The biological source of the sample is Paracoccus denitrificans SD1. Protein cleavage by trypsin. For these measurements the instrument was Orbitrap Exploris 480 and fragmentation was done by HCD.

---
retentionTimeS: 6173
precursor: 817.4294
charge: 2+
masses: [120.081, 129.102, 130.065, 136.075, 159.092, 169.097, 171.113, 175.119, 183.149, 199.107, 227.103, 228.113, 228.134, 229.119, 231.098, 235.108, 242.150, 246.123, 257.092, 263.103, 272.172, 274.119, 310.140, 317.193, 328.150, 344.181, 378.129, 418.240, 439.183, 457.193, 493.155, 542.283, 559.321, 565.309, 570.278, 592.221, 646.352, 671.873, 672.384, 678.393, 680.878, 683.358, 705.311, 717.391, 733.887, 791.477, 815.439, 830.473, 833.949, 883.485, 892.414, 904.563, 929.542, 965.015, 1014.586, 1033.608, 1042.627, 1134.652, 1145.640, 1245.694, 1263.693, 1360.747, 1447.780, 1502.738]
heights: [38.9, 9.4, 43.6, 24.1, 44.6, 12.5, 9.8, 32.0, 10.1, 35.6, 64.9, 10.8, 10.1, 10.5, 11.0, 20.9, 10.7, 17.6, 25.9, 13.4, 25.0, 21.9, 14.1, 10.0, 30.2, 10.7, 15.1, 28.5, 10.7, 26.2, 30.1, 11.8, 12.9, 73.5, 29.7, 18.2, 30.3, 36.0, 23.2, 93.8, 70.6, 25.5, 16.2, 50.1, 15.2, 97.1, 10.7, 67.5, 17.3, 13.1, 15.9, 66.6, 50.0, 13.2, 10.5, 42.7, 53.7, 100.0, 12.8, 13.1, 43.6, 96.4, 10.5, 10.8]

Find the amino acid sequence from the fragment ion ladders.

Charge 2+ and m/z 817.4294 put the neutral mass of the precursor at 1632.844 Da.

The y series is read from the C-terminus and starts from water plus a proton (19.018):
y1 175.119: +156.101 = R
y2 272.172: +97.053 = P
y? 559.321: +287.149 = possibly M + R (order not shown)
y? 646.352: +87.031 = S
y? 717.391: +71.039 = A
y? 830.473: +113.082 = L/I
y? 929.542: +99.069 = V
y? 1042.627: +113.085 = L/I
What remains between the final y ion and the whole peptide (MH+)? 591.22 = residues left unassigned

b series, N-terminal end first, starting from the mass of a proton (1.007):
b2 263.103: +262.096 = possibly D + F, or M + M (order not shown)
b3 378.129: +115.026 = D
b4 493.155: +115.026 = D
b5 592.221: +99.066 = V
b6 705.311: +113.090 = L/I

Combined: [gap 262.096]DDVLVLAS[gap 287.149]PR. These steps give only the mass of each gap. Read L as L or I.

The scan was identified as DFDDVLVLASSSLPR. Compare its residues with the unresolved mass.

262.096 = DF (calculated 262.095)
287.149 = SSL (calculated 287.148)
Its calculated mass is 1632.836 Da, and the precursor gives 1632.844.

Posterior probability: 90%
Marked peaks: 830.47 [y8], 1042.63 [y10], 717.39 [y7], 929.54 [y9], 120.08 [F immonium], 175.12 [y1], 646.35 [y6], 493.16 [b4], 272.17 [y2], 235.11 [a2], 592.22 [b5], 705.31 [b6], 378.13 [b3], 263.10 [b2], 559.32 [y5]
Probably co-isolated: WSPETELLLFTAAR [z=2] - 274.12 [b2], 317.19 [y3], 418.24 [y4], 565.31 [y5], 678.39 [y6], 791.48 [y7], 904.56 [y8], 1033.61 [y9], 1134.65 [y10], 1263.69 [y11], 1360.75 [y12], 1447.78 [y13]